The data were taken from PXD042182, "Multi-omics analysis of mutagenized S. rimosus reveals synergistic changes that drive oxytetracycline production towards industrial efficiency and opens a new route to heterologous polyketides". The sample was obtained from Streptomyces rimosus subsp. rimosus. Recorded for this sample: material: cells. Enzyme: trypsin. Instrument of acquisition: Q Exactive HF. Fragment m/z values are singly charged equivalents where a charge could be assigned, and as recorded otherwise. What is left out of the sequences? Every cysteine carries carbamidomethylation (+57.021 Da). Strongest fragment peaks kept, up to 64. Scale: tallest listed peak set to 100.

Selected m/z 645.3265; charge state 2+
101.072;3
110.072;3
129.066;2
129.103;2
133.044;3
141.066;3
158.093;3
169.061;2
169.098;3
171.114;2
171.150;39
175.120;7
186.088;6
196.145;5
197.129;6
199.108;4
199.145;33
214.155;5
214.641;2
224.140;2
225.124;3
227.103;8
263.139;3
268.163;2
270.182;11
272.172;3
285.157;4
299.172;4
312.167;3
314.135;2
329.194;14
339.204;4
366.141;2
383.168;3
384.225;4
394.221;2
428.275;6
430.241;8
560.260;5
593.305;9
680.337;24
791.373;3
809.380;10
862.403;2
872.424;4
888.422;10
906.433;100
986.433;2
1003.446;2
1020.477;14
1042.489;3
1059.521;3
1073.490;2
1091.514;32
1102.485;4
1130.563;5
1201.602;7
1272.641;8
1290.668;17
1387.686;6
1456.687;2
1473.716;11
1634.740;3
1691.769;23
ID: VVANPESYTPGR [high]
Formula: C56H88N16O19
Calculated mass: 1288.6412 Da
Precursor error: -2.1 ppm
Bond coverage: 9 of 11
Organism: Streptomyces rimosus
Peak assignments:
  158.093 y1-NH3
  171.114 int VA
  171.150 a2
  175.120 y1
  186.088 int AN
  199.108 int TP
  199.145 b2
  227.103 int PE
  270.182 b3
  285.157 int VAN
  312.167 y3-NH3
  314.135 int PES
  329.194 y3
  384.225 b4
  430.241 y4
  593.305 y5
  680.337 y6
  791.373 y7-H2O
  809.380 y7
  888.422 y8-H2O
  906.433 y8
  1003.446 y9-NH3
  1020.477 y9
  1091.514 y10